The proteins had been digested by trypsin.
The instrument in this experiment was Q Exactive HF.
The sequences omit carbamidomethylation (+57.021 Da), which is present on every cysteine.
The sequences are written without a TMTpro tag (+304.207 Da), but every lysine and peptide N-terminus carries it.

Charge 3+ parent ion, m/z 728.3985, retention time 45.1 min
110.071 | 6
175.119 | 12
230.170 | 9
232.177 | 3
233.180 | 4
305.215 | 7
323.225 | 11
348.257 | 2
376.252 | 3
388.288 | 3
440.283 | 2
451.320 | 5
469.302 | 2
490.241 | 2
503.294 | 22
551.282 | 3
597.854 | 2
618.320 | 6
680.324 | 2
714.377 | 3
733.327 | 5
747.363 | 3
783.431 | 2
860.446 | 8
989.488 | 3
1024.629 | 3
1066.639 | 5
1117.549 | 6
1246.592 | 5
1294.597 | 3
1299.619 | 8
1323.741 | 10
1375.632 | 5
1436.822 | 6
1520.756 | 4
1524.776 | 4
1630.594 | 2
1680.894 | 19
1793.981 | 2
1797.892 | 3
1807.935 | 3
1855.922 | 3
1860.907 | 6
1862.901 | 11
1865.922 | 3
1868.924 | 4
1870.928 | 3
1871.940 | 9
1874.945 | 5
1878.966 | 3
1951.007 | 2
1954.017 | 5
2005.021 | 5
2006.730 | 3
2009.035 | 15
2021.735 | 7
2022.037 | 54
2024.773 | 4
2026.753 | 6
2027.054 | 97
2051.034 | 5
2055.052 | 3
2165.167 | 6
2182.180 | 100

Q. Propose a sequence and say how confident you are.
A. AKEEQELQ[Deamidated]DIQSR
Reliability: secure, 99%

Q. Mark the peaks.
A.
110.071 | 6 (?)
175.119 | 12 (y1)
230.170 | 9 (?)
232.177 | 3 (?)
233.180 | 4 (?)
305.215 | 7 (cleaved tag)
323.225 | 11 (?)
348.257 | 2 (a1)
376.252 | 3 (b1)
388.288 | 3 (?)
440.283 | 2 (?)
451.320 | 5 (?)
469.302 | 2 (b3++)
490.241 | 2 (?)
503.294 | 22 (y4)
551.282 | 3 (?)
597.854 | 2 (b5++)
618.320 | 6 (y5)
680.324 | 2 (?)
714.377 | 3 (?)
733.327 | 5 (?)
747.363 | 3 (y6)
783.431 | 2 (b8++)
860.446 | 8 (y7)
989.488 | 3 (y8)
1024.629 | 3 (?)
1066.639 | 5 (b4)
1117.549 | 6 (y9)
1246.592 | 5 (y10)
1294.597 | 3 (?)
1299.619 | 8 (?)
1323.741 | 10 (b6)
1375.632 | 5 (y11)
1436.822 | 6 (b7)
1520.756 | 4 (?)
1524.776 | 4 (?)
1630.594 | 2 (?)
1680.894 | 19 (b9)
1793.981 | 2 (b10)
1797.892 | 3 (?)
1807.935 | 3 (y12)
1855.922 | 3 (?)
1860.907 | 6 (?)
1862.901 | 11 (?)
1865.922 | 3 (?)
1868.924 | 4 (?)
1870.928 | 3 (?)
1871.940 | 9 (?)
1874.945 | 5 (?)
1878.966 | 3 (?)
1951.007 | 2 (?)
1954.017 | 5 (?)
2005.021 | 5 (?)
2006.730 | 3 (?)
2009.035 | 15 (?)
2021.735 | 7 (?)
2022.037 | 54 (?)
2024.773 | 4 (?)
2026.753 | 6 (?)
2027.054 | 97 (?)
2051.034 | 5 (?)
2055.052 | 3 (?)
2165.167 | 6 (?)
2182.180 | 100 (?)

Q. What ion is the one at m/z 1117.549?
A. Ion y9 is the peak at m/z 1117.549: the last 9 residues (QELQDIQSR), charge 1+.

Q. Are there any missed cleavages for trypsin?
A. Yes, 1; the enzyme did not cut after K2.